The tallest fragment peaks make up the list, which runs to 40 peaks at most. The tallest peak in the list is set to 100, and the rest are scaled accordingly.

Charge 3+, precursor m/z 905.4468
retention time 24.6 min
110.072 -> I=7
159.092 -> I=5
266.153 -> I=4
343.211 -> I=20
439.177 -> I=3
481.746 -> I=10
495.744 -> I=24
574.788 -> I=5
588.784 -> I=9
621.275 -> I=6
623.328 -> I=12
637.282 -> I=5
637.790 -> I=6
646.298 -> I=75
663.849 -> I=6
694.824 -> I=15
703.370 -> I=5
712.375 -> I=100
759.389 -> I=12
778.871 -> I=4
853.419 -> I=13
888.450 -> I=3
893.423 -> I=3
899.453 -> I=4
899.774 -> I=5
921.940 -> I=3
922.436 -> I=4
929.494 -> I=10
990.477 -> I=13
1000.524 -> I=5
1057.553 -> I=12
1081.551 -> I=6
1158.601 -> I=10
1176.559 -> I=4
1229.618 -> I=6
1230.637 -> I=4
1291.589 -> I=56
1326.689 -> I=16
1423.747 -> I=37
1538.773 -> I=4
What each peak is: 110.072: imm. H; 159.092: imm. W; 266.153: int PPA; 343.211: y(3); 439.177: int HWD; 495.744: b(8) 2+; 588.784: b(9) 2+; 623.328: b(5); 637.790: b(10)-NH3 2+; 646.298: b(10) 2+; 663.849: y(14) 2+; 694.824: b(11) 2+; 703.370: y(15)-H2O 2+; 712.375: y(15) 2+; 759.389: y(7); 778.871: b(13) 2+; 853.419: b(7); 893.423: b(16) 2+; 899.774: precursor-NH3 3+; 921.940: b(17) 2+; 922.436: b(17) 2+ iso1; 929.494: y(9); 990.477: b(8); 1000.524: y(10); 1057.553: y(11); 1158.601: y(12); 1176.559: b(9); 1291.589: b(10); 1326.689: y(14); 1423.747: y(15); 1538.773: y(16)
Putative peptide: TRIHDTEHWDPPATGAGIGMIDAPR, almost certain, 99%
Theoretical neutral mass: 2713.3031 Da
Precursor error: +5.7 ppm
Explained intensity: 91%
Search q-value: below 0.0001
Source protein: Ferredoxin hydrogenase (DEACI_0833, A0A8S0WWC6)
Location: 407-431
Measured neutral mass: 2713.319 Da

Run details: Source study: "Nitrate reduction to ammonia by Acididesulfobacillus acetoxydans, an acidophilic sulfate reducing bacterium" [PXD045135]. The sample under study is from Acididesulfobacillus acetoxydans. Experimental condition: strain: DSM 29876; material: cells; medium: anoxic basal medium with glycerol and yeast extract; time: mid-exponential phase; treatment: sulfate as electron acceptor (20 mM sulfate). Digestion of the proteins employed trypsin. Spectra were recorded on Orbitrap Exploris 480 using HCD fragmentation.